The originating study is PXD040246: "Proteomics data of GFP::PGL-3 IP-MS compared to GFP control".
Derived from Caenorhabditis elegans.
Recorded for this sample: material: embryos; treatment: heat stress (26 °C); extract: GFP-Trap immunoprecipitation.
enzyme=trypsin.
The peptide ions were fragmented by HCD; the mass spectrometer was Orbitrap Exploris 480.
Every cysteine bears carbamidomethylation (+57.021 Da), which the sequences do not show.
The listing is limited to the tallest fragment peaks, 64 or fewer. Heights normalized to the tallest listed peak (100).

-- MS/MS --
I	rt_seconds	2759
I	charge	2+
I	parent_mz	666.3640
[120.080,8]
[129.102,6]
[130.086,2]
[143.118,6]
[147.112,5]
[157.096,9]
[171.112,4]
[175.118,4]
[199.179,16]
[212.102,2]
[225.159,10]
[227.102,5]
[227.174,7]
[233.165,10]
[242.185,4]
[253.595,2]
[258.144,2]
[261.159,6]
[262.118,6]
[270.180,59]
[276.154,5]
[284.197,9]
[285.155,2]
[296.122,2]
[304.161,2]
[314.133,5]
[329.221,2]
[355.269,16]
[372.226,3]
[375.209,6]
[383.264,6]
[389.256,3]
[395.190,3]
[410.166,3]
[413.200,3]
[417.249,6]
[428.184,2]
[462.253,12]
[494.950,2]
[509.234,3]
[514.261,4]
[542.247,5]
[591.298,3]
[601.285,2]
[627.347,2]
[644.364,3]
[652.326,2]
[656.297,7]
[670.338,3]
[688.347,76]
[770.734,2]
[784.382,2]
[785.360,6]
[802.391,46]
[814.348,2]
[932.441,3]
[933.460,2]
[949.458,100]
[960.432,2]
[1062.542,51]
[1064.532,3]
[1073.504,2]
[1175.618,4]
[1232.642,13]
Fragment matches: 147.112 is y1 +K | 276.154 is y2 +E | 462.253 is y4 +SV | 591.298 is y5 +E | 688.347 is y6 +P | 802.391 is y7 +N | 949.458 is y8 +F | 1062.542 is y9 +I | 1175.618 is y10 +I | 1232.642 is y11 +G | 157.096 is b2 +VG | 270.180 is b3 +I | 383.264 is b4 +I | 130.086 is y1-17 | 258.144 is y2-18 | 670.338 is y6-18 | 784.382 is y7-18 | 785.360 is y7-17 | 627.347 is b6-17 | 129.102 is a2 | 242.185 is a3 | 355.269 is a4 | 143.118 is int(GI-28) | 171.112 is int(GI) | 199.179 is int(II-28) | 212.102 is int(NP) | 227.102 is int(PE) | 227.174 is int(II) | 233.165 is int(IF-28) | 261.159 is int(IF) | 262.118 is int(FN) | 284.197 is int(GII) | 296.122 is int(PES-18) | 314.133 is int(PES) | 413.200 is int(PESV) | 542.247 is int(PESVE) | 120.080 is F immonium
Proposed peptides:
* VGIIFNPESVEK (99%)
Molecular formula: C61H98N14O19
Mass error: +0.1 ppm
Bond coverage: 10 of 11
From protein: UDP-Glucose Glycoprotein glucosylTransferase (uggt-1, Q9GPA0)
Taxon: Caenorhabditis elegans
Precursor neutral mass: 1330.713 Da